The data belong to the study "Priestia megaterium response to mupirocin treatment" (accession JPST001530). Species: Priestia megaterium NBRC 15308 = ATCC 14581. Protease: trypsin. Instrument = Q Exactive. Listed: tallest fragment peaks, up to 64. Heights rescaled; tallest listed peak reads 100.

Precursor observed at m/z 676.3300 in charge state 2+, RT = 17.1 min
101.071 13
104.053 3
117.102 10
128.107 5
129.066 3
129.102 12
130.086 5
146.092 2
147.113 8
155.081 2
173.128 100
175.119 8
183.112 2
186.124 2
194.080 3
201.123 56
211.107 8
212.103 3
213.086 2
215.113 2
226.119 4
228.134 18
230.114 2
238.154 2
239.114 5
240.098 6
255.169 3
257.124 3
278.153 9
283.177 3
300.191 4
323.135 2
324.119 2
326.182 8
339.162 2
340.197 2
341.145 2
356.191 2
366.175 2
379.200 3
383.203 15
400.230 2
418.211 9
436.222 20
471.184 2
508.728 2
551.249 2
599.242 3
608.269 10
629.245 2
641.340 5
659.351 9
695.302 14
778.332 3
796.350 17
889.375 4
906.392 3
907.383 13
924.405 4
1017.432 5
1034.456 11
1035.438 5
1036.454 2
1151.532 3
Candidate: TVVQQTSGDGTMK
Match probability: 99%
Molecular formula: C54H94N16O22S | Matched intensity: 72% | Residues the ladder does not order: T1-V2
Peak annotations: 101.071 (imm(Q)); 104.053 (imm(M)); 129.102 (y1-H2O); 130.086 (y1-NH3); 147.113 (y1); 173.128 (a2); 183.112 (b2-H2O); 201.123 (b2); 212.103 (QT-H2O internal); 228.134 (VQ internal); 230.114 (QT internal); 257.124 (QQ internal); 278.153 (y2); 300.191 (b3); 356.191 (VQQ internal); 379.200 (y3); 418.211 (y4-H2O); 436.222 (y4); 551.249 (y5); 608.269 (y6); 695.302 (y7); 778.332 (y8-H2O); 796.350 (y8); 906.392 (y9-H2O); 907.383 (y9-NH3); 924.405 (y9); 1034.456 (y10-H2O); 1035.438 (y10-NH3); 1151.532 (y11)